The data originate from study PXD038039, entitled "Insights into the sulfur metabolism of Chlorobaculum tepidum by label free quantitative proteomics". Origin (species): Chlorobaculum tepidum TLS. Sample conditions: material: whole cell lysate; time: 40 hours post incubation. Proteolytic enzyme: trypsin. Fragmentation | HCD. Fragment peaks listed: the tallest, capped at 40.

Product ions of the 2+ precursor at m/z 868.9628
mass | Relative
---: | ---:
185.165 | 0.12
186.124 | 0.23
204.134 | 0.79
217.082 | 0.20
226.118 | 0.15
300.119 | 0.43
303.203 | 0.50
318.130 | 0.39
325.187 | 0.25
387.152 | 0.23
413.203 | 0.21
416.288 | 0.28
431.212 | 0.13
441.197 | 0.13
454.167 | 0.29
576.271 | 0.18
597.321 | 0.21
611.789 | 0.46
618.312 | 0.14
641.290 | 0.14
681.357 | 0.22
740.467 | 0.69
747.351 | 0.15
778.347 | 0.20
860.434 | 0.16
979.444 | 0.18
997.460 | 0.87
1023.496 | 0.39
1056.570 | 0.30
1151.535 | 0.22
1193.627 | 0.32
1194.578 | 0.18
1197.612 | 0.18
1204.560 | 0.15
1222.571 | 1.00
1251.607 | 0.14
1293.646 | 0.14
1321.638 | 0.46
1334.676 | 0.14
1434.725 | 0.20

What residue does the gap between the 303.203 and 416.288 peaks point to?
Gap 113.085: leucine or isoleucine (L/I), residue mass 113.084.

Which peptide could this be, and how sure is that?
SETLLHSNDPGAVLVGK (very strong)

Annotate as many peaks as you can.
204.13: y2 +GK | 303.20: y3 +V | 416.29: y4 +L | 740.47: y8 | 1056.57: y11 +SND | 1193.63: y12 +H | 597.32: y12 2+ | 217.08: b2 +SE | 318.13: b3 +T | 431.21: b4 +L | 681.36: b6 +LH | 997.46: b9 +SND | 1151.54: b11 +PG | 576.27: b11 2+ | 1222.57: b12 +A | 611.79: b12 2+ | 1321.64: b13 +V | 1434.73: b14 +L | 186.12: y2-H2O | 300.12: b3-H2O | 413.20: b4-H2O | 979.44: b9-H2O | 1204.56: b12-H2O | 1194.58: a12 | 1293.65: a13 | 226.12: int. PGA | 325.19: int. PGAV | 454.17: int. HSND

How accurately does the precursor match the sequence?
The calculated m/z is 868.9625, so the error is +0.3 ppm.

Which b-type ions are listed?
b2, b3, b4, b6, b9, b11, b12, b13 and b14.

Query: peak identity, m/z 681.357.
At m/z 681.357 the ion is b6, which denotes the first 6 residues (SETLLH), charge 1+.

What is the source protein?
LipD protein, putative (CT2049, Q8KAV2), residues 74 to 90.